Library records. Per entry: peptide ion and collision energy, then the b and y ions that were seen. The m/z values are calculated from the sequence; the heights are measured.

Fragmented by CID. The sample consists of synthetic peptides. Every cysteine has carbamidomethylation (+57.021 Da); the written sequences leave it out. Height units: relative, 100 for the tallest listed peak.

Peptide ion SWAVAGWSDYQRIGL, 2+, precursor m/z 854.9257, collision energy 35
1577.750(1) b14,1520.728(1) b13,1435.733(3) y13,1407.644(17) b12,1364.696(7) y12,1265.627(35) y11
1251.543(13) b11,1194.590(44) y10,1137.569(19) y9,1123.484(7) b10,960.421(5) b9,951.489(51) y8
864.457(16) y7,845.394(5) b8,811.410(4) y14 2+,789.378(37) b14 2+,760.868(68) b13 2+,758.362(19) b7
749.430(15) y6,718.370(10) y13 2+,704.326(100) b12 2+,682.852(6) y12 2+,633.317(2) y11 2+,586.367(13) y5
572.283(7) b6,569.288(2) y9 2+,515.261(11) b5,458.309(21) y4,444.224(9) b4,345.156(13) b3
302.207(5) y3,274.119(5) b2

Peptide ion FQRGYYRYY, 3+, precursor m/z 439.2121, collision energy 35
1134.548(1) b8,884.394(1) y6,827.372(1) y5,815.383(1) b6,664.309(25) y4,652.320(4) b5
584.780(100) y8 2+,567.778(22) b8 2+,520.751(59) y7 2+,501.246(11) y3,489.257(2) b4,486.246(12) b7 2+
442.701(1) y6 2+,432.235(2) b3,414.190(1) y5 2+,408.195(1) b6 2+,345.145(2) y2,332.658(4) y4 2+
326.664(3) b5 2+,276.134(4) b2,251.126(1) y3 2+,245.132(1) b4 2+,216.621(2) b3 2+,182.081(9) y1

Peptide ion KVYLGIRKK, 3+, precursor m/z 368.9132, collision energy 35
877.562(1) y7,830.525(1) b7,714.498(1) y6,674.424(1) b6,601.414(1) y5,561.340(1) b5
544.393(1) y4,504.318(1) b4,488.819(25) y8 2+,479.813(11) b8 2+,439.285(9) y7 2+,431.309(1) y3
391.234(1) b3,357.753(100) y6 2+,337.715(1) b6 2+,301.211(1) y5 2+,281.173(1) b5 2+,275.208(1) y2
272.700(1) y4 2+,252.663(1) b4 2+,228.171(1) b2,216.158(1) y3 2+,147.113(2) y1

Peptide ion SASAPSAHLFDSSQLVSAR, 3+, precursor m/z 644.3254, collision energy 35
1359.702(1) y12,1258.570(1) b13,1222.643(1) y11,1171.538(1) b12,1109.559(1) y10,1084.506(2) b11
969.479(2) b10,962.490(5) y9,922.469(1) y18 2+,886.950(95) y17 2+,878.929(6) b18 2+,847.463(4) y8
843.434(28) y16 2+,843.410(28) b17 2+,822.410(2) b9,807.915(100) y15 2+,799.894(22) b16 2+,760.431(5) y7
759.389(3) y14 2+,750.360(34) b15 2+,709.326(3) b8,693.818(16) b14 2+,680.354(3) y12 2+,673.399(9) y6
629.789(10) b13 2+,611.825(5) y11 2+,572.267(3) b7,555.283(5) y10 2+,545.341(20) y5,542.757(4) b11 2+
501.230(2) b6,485.243(3) b10 2+,432.257(35) y4,424.235(3) y8 2+,414.198(2) b5,380.719(2) y7 2+
355.167(2) b8 2+,337.203(1) y6 2+,333.188(16) y3,317.146(5) b4,273.174(1) y5 2+,246.156(4) y2
246.108(4) b3

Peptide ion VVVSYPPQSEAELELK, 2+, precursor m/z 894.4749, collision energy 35
1641.837(1) b15,1589.806(1) y14,1528.753(1) b14,1490.737(4) y13,1403.705(4) y12,1399.710(1) b13
1286.626(1) b12,1240.642(100) y11,1157.584(1) b11,1143.589(3) y10,1086.547(1) b10,1046.536(1) y9
957.504(1) b9,918.478(1) y8,844.941(1) y15 2+,831.446(1) y7,795.406(8) y14 2+,745.872(3) y13 2+
742.413(1) b7,702.403(4) y6,702.356(4) y12 2+,645.361(1) b6,631.366(1) y5,620.825(19) y11 2+
572.298(1) y10 2+,548.308(8) b5,502.324(2) y4,389.239(1) y3,385.245(1) b4,298.213(1) b3
260.197(1) y2

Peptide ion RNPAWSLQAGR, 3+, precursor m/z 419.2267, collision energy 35
888.469(1) y8,825.437(6) b7,817.432(7) y7,712.353(19) b6,631.352(21) y6,625.320(17) b5
544.320(20) y5,541.281(4) b10 2+,512.770(54) b9 2+,493.264(2) y9 2+,477.251(54) b8 2+,444.738(1) y8 2+
439.241(25) b4,431.236(100) y4,413.222(92) b7 2+,409.219(37) y7 2+,368.204(1) b3,356.680(29) b6 2+
316.180(24) y6 2+,313.164(31) b5 2+,303.178(41) y3,272.664(17) y5 2+,271.151(7) b2,232.140(21) y2
220.124(5) b4 2+,216.122(7) y4 2+,184.606(2) b3 2+,175.119(5) y1,152.092(1) y3 2+,136.079(1) b2 2+

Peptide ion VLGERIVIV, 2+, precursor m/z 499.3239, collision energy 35
898.572(3) y8,880.561(31) b8,785.488(37) y7,767.477(56) b7,728.466(2) y6,668.409(8) b6
599.424(1) y5,555.325(3) b5,443.323(2) y4,440.784(100) b8 2+,399.224(2) b4,384.242(22) b7 2+
364.737(1) y6 2+,330.239(2) y3,300.216(1) y5 2+,270.181(1) b3,231.170(26) y2,213.160(15) b2

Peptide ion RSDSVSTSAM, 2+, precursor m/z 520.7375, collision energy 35
891.417(100) b9,884.367(1) y9,820.380(38) b8,797.335(1) y8,733.348(32) b7,682.308(2) y7
632.300(14) b6,595.276(3) y6,545.268(36) b5,496.207(27) y5,446.212(52) b9 2+,446.199(52) b4
410.693(11) b8 2+,409.175(12) y4,367.177(2) b7 2+,359.167(2) b3,308.127(12) y3,273.138(1) b5 2+
244.140(2) b2,221.095(17) y2,150.058(9) y1